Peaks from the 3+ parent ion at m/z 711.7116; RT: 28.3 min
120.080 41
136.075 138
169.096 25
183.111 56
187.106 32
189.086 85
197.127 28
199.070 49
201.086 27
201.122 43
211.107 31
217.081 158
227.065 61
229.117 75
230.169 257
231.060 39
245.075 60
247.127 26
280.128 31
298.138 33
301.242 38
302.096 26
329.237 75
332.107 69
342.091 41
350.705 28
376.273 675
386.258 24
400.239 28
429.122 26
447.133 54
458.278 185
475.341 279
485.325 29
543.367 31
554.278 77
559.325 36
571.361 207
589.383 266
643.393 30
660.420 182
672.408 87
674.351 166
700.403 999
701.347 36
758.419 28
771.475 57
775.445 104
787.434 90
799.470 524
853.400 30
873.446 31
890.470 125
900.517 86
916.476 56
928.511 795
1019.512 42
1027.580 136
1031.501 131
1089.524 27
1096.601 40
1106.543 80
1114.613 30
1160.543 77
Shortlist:
1) [TMT6plex]-VELEVEVSEDDANVK[TMT6plex] - 99%
Modified residues: a TMT 6/10/11-plex tag on the N-terminus and a TMT 6/10/11-plex tag on K15 | Chemical formula: C86[13C]8H155N19[15N]2O34 | Explained intensity: 83% | Cleavages seen: 14 of 14 | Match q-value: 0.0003 | Precursor neutral mass: 2132.113 Da | Order taken from the database: none
Interpreted peaks:
y1	376.273
y2	475.341
y3	589.383
y4	660.420
y5	775.445
y6	890.470
y7	1019.512
y8	1106.543
b1	329.237
b2	458.278
b3	571.361
b4	700.403
b5	799.470
b6	928.511
b7	1027.580
b8	1114.613
y4-NH3	643.393
y5-NH3	758.419
y6-NH3	873.446
y8-NH3	1089.524
b8-H2O	1096.601
a1	301.242
a3	543.367
a4	672.408
a5	771.475
a6	900.517
VS-H2O internal	169.096
VS internal	187.106
SE-CO internal	189.086
SE-H2O internal	199.070
EV-CO internal	201.122
EV-H2O internal	211.107
SE internal	217.081
ED-H2O internal	227.065
EV internal	229.117
DD internal	231.060
ED internal	245.075
DDA internal	302.096
SED internal	332.107
SEDD internal	447.133
intact tag	230.169

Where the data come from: Digest: trypsin. Peptides were fragmented with HCD.